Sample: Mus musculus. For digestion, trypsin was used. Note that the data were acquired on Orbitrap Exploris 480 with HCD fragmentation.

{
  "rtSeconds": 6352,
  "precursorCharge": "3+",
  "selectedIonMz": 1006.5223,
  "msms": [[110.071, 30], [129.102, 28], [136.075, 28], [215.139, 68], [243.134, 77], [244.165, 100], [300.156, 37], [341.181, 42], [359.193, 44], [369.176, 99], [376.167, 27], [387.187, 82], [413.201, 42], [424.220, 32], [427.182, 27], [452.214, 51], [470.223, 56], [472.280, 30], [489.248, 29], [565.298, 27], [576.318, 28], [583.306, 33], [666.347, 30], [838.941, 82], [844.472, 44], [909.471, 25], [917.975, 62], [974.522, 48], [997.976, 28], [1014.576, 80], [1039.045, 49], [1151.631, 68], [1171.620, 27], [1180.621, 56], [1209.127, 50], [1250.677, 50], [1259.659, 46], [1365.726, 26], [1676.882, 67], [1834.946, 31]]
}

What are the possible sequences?
1) IEGSITGPSVEIGTPDVDVHGLGGKLNMPK | confident

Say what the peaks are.
- immonium H, 110.071
- y1-18, 129.102
- a2, 215.139
- b2, 243.134
- y2, 244.165
- b3, 300.156
- internal GPSV, 341.181
- a4, 359.193
- b4-18, 369.176
- b4, 387.187
- internal PSVE, 413.201
- internal PDVD, 427.182
- y4, 489.248
- y11^2, 576.318
- b6-18, 583.306
- y16^2, 838.941
- y8, 844.472
- y18-17^2, 909.471
- y18^2, 917.975
- y19^2, 974.522
- y10, 1014.576
- y20^2, 1039.045
- y11, 1151.631
- y23-18^2, 1171.620
- y23^2, 1180.621
- y24^2, 1209.127
- y25^2, 1259.659
- y13, 1365.726
- y16, 1676.882
- y18, 1834.946

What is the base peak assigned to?
m/z 244.165, ion y2, the last 2 residues (PK), charge 1+.

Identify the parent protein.
AHNAK nucleoprotein (Ahnak, E9Q616), residues 410 to 439.

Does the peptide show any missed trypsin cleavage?
The missed-cleavage count is 1, with no cut after K25.

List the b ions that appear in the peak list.
b2, b3 and b4.